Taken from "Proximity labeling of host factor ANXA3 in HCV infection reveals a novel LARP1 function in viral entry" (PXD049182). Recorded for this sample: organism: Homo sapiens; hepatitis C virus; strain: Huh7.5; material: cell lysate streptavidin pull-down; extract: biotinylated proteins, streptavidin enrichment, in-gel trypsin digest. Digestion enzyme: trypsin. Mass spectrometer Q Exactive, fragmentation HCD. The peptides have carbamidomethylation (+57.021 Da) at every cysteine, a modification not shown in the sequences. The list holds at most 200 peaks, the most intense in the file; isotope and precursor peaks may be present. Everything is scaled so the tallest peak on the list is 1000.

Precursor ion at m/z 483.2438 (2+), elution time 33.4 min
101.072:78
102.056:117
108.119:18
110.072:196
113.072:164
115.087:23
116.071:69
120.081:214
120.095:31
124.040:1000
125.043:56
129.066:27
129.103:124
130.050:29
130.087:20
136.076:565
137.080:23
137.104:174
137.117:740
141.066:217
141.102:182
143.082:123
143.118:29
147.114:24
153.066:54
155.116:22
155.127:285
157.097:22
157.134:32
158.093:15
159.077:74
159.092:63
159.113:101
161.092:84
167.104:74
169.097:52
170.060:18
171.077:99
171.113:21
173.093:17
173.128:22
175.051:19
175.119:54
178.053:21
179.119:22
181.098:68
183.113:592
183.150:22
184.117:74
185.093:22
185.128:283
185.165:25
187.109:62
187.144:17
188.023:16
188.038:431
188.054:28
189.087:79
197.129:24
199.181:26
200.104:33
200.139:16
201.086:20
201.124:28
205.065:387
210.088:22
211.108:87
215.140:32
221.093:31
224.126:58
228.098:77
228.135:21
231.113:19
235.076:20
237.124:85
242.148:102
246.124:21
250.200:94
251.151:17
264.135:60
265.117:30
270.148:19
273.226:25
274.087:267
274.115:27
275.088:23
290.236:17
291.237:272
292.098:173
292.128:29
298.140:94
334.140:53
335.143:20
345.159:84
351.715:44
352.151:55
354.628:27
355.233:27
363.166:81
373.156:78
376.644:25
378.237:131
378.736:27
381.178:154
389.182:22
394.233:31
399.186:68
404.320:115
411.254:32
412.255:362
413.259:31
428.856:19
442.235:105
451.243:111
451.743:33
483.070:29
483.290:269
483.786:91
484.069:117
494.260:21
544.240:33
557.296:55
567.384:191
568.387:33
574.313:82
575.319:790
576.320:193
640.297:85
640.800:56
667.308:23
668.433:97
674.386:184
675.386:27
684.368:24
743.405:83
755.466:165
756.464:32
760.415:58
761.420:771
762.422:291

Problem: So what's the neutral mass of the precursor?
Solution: By the relation M = (m/z − 1.00728) × 2, M is 964.473 Da.

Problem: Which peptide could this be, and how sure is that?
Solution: GM(ox)SVYGLGR(+10) - near certain, 99%

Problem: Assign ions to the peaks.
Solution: 136.08 -> immonium Y; 137.08 -> immonium Y iso1; 141.07 -> b2-CH4SO; 185.13 -> y1; 205.07 -> b2; 228.10 -> b3-CH4SO; 228.14 -> GLG internal; 242.15 -> y2; 274.09 -> b3-H2O; 275.09 -> b3-H2O iso1; 292.10 -> b3; 355.23 -> y3; 373.16 -> b4-H2O; 412.26 -> y4; 413.26 -> y4 iso1; 451.24 -> p-CH4SO^2; 451.74 -> p-CH4SO^2 iso1; 575.32 -> y5; 576.32 -> y5 iso1; 674.39 -> y6; 675.39 -> y6 iso1; 743.41 -> y7-H2O; 761.42 -> y7; 762.42 -> y7 iso1

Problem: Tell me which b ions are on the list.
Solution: b2 and b3.

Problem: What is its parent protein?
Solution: Calponin-3 (CNN3, Q15417, Homo sapiens), residues 257 to 265.